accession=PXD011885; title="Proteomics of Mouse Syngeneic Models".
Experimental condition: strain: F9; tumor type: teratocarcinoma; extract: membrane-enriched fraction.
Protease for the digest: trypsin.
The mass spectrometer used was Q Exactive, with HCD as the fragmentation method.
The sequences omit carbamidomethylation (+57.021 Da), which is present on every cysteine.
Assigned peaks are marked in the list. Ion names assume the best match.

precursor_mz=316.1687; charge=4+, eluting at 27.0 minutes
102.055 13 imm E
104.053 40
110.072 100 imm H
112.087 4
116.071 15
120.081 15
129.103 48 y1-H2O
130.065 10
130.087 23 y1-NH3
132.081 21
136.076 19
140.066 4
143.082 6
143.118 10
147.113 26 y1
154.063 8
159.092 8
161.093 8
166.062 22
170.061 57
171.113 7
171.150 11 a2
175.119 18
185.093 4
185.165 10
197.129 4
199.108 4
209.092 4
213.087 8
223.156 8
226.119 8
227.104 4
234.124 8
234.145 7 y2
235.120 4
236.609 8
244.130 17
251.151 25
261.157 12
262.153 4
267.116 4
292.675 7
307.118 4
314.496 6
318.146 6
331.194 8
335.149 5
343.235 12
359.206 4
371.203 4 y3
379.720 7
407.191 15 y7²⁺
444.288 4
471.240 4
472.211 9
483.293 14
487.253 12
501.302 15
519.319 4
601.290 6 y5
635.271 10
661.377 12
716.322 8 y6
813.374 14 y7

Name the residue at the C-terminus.
K = lysine.

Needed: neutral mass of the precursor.
The calculation (m/z − 1.00728) × 4 returns 1260.646 Da.

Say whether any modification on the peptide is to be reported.
No, nothing to report.

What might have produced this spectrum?
  VVLHPDTEHSK (probable, 90%)